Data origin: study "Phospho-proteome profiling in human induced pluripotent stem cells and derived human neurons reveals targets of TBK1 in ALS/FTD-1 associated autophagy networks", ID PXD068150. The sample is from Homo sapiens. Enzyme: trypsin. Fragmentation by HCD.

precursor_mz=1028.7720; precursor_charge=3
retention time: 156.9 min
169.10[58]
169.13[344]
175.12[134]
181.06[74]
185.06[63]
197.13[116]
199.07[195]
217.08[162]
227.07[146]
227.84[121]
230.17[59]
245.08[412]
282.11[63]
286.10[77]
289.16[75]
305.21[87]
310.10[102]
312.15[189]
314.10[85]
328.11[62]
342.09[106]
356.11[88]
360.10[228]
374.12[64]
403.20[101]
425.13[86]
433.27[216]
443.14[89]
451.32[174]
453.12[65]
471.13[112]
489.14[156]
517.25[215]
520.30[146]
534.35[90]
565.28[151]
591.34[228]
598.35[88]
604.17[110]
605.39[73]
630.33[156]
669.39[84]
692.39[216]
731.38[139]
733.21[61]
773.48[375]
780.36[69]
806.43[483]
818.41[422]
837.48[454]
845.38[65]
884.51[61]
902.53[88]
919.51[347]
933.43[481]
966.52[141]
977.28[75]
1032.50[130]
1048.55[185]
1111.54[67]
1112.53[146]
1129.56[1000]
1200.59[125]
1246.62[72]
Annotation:
y1 +R: 175.12
y2 +N: 289.16
y3 +N: 403.20
y4 +N: 517.25
y5 +L: 630.33
y6 +T: 731.38
y7 +S: 818.41
y8 +D: 933.43
y9 +V: 1032.50
y10 +P: 1129.56
y10^2+: 565.28
y11 +A: 1200.59
b1 +(+304.21)-Q: 433.27
b2 +S: 520.30
b3 +A: 591.34
b4 +T: 692.39
b5 +N: 806.43
b6 +L: 919.51
b7 +E: 1048.55
y10-H2O: 1111.54
y10-NH3: 1112.53
b9-H3PO4: 1246.62
internal-AP: 169.10
internal-PV-CO: 169.13
internal-PV: 197.13
internal-ED-CO: 217.08
internal-ED-H2O: 227.07
internal-ED: 245.08
internal-PVD: 312.15
internal-EED-H2O: 356.11
internal-EED: 374.12
cleaved tag: 305.21
Matches: {"(+304.21)-QSATNLES(+79.97)EEDS(+79.97)EAPVDSTLNNNR": 0.99}
Mods: a TMTpro tag on the N-terminus, phosphorylation on S8 and phosphorylation on S12; Chemical formula: C111[13C]7H193N33[15N]2O57P2; Theoretical neutral mass: 3083.2930 Da; Precursor error: +0.4 ppm; Intensity explained: 65%; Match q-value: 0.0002; From protein: Glutamine and serine-rich protein 1 (QSER1, Q2KHR3); Protein positions: 980-1003; Precursor neutral mass: 3083.294 Da